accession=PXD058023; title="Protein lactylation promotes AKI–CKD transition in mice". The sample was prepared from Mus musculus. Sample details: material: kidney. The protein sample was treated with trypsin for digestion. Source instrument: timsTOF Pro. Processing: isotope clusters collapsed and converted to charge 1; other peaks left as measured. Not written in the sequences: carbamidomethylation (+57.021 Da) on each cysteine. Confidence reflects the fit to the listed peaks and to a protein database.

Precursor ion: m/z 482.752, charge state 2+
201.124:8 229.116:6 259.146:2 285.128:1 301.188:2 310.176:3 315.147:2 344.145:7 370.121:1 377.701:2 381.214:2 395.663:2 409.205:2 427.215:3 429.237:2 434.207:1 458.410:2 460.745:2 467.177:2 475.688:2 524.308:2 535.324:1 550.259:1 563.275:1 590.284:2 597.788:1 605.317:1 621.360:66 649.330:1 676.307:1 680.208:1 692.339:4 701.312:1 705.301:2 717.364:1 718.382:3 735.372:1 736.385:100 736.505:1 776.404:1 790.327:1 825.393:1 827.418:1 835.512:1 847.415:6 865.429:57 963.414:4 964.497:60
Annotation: 310.18 (y(2)), 524.31 (y(3)), 621.36 (y(4)), 736.39 (y(5)), 865.43 (y(6)), 229.12 (b(2)), 344.15 (b(3)), 718.38 (y(5)-H2O), 847.42 (y(6)-H2O), 201.12 (a(2)), 964.50 (precursor), 427.22 (DPK[+86.0368] internal), 590.28 (DPK[+86.0368]Y internal)
Potential peptides:
1) VEDPK[+86.0368]YK (90%)
Modified residues: hydroxyisobutyrylation on K5 | Monoisotopic mass: 963.4913 Da | Matched intensity: 86% | Bonds covered: 5 of 6 | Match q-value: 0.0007 | From protein: ADP-ribose glycohydrolase MACROD1 (Macrod1, Q922B1) | Protein's organism: Mus musculus | Precursor neutral mass: 963.489 Da | Order not fixed by the main ion series: Y6-K7